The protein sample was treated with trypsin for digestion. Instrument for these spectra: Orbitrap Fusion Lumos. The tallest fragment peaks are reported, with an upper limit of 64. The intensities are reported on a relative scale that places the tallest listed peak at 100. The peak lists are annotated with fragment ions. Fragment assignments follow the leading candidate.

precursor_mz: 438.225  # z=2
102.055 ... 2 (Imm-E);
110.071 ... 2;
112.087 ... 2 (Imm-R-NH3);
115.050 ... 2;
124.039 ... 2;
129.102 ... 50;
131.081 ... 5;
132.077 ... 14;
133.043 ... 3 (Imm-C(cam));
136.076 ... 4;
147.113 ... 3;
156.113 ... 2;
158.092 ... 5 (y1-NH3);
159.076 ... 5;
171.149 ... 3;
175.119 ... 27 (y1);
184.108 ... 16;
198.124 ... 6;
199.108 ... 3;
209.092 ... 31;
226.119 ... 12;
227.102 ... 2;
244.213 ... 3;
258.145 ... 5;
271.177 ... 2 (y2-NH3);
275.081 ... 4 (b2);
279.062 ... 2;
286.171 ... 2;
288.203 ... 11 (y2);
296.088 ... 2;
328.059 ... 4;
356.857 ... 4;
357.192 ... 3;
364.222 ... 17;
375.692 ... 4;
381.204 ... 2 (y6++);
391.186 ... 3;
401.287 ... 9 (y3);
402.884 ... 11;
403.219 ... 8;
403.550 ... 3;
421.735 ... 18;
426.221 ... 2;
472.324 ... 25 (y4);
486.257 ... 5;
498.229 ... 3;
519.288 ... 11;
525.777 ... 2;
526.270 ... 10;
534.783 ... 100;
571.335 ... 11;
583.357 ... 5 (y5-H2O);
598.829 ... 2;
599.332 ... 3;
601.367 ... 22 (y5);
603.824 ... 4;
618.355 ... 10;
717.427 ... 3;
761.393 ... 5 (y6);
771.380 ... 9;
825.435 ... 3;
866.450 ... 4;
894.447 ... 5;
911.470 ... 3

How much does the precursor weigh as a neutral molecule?
Neutral mass = 2 × (m/z − 1.00728) = 874.435 Da.

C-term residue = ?
R = arginine.

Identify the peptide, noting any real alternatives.
NC[Carbamidomethyl]EALIR
Estimated confidence: 99%

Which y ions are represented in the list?
y1, y2, y3, y4, y5 and y6.